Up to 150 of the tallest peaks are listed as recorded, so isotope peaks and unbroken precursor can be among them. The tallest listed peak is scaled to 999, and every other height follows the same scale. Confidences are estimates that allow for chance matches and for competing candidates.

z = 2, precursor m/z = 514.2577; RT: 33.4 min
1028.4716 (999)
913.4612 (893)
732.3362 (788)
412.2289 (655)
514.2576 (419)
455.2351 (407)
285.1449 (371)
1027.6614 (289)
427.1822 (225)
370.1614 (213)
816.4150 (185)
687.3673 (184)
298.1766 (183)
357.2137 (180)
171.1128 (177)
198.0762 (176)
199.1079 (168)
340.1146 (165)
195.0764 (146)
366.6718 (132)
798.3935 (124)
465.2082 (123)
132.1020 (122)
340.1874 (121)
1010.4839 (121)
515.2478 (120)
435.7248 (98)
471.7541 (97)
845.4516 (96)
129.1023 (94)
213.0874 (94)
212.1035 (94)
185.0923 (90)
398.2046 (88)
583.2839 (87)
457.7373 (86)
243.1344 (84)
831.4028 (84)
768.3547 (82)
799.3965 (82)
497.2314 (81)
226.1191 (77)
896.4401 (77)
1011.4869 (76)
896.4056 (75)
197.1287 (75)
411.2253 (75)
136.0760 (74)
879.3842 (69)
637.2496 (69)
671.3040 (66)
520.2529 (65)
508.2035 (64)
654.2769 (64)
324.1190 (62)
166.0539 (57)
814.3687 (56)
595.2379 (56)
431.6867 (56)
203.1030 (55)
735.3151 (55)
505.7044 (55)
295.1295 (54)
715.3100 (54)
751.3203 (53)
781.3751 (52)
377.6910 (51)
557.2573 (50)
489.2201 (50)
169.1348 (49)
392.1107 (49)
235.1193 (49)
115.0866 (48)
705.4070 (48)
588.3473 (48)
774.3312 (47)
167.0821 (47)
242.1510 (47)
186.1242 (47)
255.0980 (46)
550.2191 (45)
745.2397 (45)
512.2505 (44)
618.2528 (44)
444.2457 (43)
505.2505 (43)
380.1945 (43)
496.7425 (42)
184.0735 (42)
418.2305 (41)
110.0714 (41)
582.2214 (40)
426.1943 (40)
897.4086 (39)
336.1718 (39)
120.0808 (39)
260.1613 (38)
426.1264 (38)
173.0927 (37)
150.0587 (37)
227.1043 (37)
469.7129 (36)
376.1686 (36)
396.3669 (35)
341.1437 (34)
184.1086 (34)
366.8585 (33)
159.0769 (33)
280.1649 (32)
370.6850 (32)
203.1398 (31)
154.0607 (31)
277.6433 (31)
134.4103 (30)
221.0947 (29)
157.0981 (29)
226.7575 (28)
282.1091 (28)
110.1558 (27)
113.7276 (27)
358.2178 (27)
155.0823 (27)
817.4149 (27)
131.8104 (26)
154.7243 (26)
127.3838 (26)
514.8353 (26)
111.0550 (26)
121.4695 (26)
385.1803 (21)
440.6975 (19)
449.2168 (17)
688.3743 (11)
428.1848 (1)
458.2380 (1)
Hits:
1. NPEDKSPQL	99%
PTMs: none
Molecular formula: C43H70N12O17
Calculated mass: 1026.4982 Da
Error: +2.6 ppm
Bond coverage: 7 of 8
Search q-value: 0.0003
Order not fixed by the main ion series: D4-K5
Fragment matches: y(1) = 132.1020, a(2) = 184.1086, b(2)-NH3 = 195.0764, b(2) = 212.1035, y(2)-H2O = 242.1510, y(2)-NH3 = 243.1344, y(2) = 260.1613, b(3)-NH3 = 324.1190, y(3)-NH3 = 340.1874, b(3) = 341.1437, y(3) = 357.2137, y(3) 13C = 358.2178, b(7)-NH3²⁺ = 376.1686, y(4) = 444.2457, precursor-H2O²⁺ = 505.2505, precursor²⁺ = 514.2576, internal PEDKS = 557.2573, b(6)-NH3 = 654.2769, b(6) = 671.3040, y(6) = 687.3673, y(6) 13C = 688.3743, b(7)-NH3 = 751.3203, b(7) = 768.3547, y(7)-H2O = 798.3935, y(7)-H2O 13C = 799.3965, y(7) = 816.4150, y(7) 13C = 817.4149, b(8)-NH3 = 879.3842, b(8) = 896.4056, y(8)-NH3 = 896.4401, b(8) 13C = 897.4086, y(8) = 913.4612
Looks chimeric with: TPVPDGKNAM (2+), giving y(1) = 150.0587, b(2) = 199.1079, y(2) = 221.0947, b(3) = 298.1766, y(5) = 520.2529, y(7) = 732.3362, y(8) = 831.4028

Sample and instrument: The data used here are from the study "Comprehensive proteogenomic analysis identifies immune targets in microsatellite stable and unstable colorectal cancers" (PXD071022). organism=Homo sapiens. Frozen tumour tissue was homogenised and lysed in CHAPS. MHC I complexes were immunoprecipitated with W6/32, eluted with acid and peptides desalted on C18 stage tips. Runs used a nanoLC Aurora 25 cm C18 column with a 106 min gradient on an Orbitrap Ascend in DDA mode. Conditions of this sample: material: primary tumor tissue (large intestine); clinical group: colorectal adenocarcinoma; extract: HLA class I peptides (W6/32 immunoprecipitation). Which protease was used? None; the peptides were measured undigested. Source instrument: Orbitrap Ascend.